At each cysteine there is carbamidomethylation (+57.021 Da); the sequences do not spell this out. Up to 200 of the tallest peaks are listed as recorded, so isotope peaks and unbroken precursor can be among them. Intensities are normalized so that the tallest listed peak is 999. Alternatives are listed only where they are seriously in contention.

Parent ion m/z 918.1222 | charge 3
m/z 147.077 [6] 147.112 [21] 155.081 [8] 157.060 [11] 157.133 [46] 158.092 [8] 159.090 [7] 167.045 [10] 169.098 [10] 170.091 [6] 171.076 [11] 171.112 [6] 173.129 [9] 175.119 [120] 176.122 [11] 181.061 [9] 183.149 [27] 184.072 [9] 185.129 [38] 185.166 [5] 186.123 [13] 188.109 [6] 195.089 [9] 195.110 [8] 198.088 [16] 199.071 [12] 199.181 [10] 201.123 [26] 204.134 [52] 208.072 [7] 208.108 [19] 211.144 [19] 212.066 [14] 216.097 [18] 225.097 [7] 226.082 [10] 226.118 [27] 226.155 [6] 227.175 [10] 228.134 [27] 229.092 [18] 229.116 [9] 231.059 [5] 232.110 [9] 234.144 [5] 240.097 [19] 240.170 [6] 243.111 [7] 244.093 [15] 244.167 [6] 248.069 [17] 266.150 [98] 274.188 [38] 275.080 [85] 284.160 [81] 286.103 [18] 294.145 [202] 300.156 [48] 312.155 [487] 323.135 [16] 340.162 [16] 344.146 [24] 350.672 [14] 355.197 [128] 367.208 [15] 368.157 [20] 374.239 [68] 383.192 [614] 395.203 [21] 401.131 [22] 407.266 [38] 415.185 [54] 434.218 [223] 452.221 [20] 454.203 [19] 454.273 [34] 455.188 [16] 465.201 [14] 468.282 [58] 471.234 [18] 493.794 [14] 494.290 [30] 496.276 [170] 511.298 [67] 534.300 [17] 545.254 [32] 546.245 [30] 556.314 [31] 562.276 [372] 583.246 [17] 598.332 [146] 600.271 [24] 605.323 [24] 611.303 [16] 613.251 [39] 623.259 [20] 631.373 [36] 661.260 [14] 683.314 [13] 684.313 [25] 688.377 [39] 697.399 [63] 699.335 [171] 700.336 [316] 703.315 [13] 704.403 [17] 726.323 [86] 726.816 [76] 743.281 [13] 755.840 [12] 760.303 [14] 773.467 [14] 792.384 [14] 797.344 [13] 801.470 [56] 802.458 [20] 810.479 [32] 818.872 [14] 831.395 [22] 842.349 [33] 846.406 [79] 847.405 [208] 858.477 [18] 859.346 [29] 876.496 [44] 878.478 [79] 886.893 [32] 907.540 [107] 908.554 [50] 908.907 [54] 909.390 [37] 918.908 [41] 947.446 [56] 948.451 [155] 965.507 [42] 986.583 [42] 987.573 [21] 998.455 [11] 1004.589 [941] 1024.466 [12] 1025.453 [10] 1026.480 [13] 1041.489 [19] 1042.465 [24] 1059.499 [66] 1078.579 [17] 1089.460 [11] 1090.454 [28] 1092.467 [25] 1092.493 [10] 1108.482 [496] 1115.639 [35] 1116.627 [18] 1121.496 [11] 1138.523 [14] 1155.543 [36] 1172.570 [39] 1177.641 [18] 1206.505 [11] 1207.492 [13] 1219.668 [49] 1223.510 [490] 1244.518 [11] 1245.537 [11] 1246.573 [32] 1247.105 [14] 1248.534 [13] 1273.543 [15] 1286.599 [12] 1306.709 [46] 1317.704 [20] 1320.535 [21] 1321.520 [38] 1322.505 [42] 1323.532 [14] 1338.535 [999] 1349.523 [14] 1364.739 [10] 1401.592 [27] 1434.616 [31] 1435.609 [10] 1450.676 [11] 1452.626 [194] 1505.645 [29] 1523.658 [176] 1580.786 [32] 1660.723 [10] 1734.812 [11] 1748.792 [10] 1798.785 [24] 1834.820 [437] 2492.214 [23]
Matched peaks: y1 = 147.112, b3-H2O²⁺ = 170.091, y2-H2O = 186.123, y2 = 204.134, b2-NH3 = 212.066, int(GIG) = 228.134, b2 = 229.092, b3-NH3 = 340.162, y4 = 374.239, int(SHGI) = 395.203, int(PPLV) = 407.266, b4-NH3 = 454.203, y9²⁺ = 454.273, b4 = 471.234, y10-H2O²⁺ = 493.794, y10-NH3²⁺ = 494.290, y5 = 511.298, int(PLVSH) = 534.300, b5-NH3 = 583.246, y6 = 598.332, b5 = 600.271, y7 = 697.399, b6-NH3 = 743.281, b6 = 760.303, y8 = 810.479, b7-NH3 = 842.349, y9 = 907.540, y10-H2O = 986.583, y10-NH3 = 987.573, y10 = 1004.589, b9-H2O = 1041.489, b9-NH3 = 1042.465, b9 = 1059.499, b10-NH3 = 1155.543, b10 = 1172.570, y12 = 1219.668, b11 = 1286.599, y13 = 1306.709, y15 = 1580.786
Candidate: NNKNECVSLINCSSQPPLVSHGIGK
Confidence in the match: near certain
Modified residues: only the fixed ones; Theoretical neutral mass: 2751.3432 Da; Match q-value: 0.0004; Observed mass: 2751.345 Da

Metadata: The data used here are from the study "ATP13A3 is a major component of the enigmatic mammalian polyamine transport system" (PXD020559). The sample analysed here came from Cricetulus griseus. Protease: trypsin. Acquisition instrument: Q Exactive HF. Charge deconvolution was applied to those fragments whose charge was readable.